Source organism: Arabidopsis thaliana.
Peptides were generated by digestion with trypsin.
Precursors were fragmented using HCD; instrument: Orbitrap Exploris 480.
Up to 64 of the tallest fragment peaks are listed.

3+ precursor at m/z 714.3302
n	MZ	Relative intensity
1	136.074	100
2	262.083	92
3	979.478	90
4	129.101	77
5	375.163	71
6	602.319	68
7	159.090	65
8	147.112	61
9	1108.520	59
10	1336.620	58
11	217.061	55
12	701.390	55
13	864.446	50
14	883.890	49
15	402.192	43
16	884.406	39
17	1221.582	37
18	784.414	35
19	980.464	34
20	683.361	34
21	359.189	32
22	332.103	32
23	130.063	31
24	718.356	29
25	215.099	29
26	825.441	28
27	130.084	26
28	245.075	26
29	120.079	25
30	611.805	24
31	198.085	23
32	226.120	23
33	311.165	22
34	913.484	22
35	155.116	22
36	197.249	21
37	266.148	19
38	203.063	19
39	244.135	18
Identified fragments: y1-H2O 129.101, y1-NH3 130.084, immonium Y 136.074, y1 147.112, b2-CH4SO 198.085, internal-SD 203.063, internal-VD 215.099, internal-DE 245.075, b2 262.083, b3-CH4SO 311.165, internal-SDE 332.103, y3 359.189, b3 375.163, y5 602.319, y6 701.390, y12^2 718.356, y7 864.446, y15^2 883.890, y8 979.478, y9 1108.520, y10 1221.582, y11 1336.620
Best match: M[+15.9949]NLSDEVDLEDYVSRPDK
P(correct): 0.99
Mods: oxidation on M1; Elemental formula: C89H141N23O36S; Precursor mass error: +2.7 ppm; Intensity explained: 67%; Observed mass: 2139.969 Da